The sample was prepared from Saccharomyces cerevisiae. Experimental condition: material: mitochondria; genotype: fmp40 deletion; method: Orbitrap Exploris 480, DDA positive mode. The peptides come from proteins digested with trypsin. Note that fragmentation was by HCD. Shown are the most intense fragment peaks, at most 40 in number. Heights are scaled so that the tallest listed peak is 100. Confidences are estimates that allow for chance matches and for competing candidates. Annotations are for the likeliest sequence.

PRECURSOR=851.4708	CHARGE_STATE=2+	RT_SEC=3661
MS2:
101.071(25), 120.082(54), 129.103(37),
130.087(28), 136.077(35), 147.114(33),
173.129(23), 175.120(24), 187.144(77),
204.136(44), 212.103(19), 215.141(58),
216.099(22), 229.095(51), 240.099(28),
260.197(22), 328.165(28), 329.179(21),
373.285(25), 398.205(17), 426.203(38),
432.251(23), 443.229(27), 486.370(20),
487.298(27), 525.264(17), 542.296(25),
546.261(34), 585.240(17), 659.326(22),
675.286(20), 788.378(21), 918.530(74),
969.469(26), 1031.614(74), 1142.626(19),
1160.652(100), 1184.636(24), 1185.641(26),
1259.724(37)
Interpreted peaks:
129.103 → y1-18
130.087 → y1-17
147.114 → y1
187.144 → a2
215.141 → b2
229.095 → internal NN
260.197 → y2
328.165 → internal NNV
329.179 → b3
373.285 → y3
426.203 → b4-17
443.229 → b4
486.370 → y4
525.264 → b5-17
542.296 → b5
918.530 → y8
1031.614 → y9
1142.626 → y10-18
1160.652 → y10
1259.724 → y11
Potential peptides: {"TLNNVEITDSEILLK": 0.99}
PTMs: none
Theoretical neutral mass: 1700.9196 Da
Precursor error: +4.4 ppm
Intensity explained: 60%
Backbone bonds with an ion: 10 of 14
Observed mass: 1700.927 Da
Order not shown by the fragments: T1-L2, T8-E11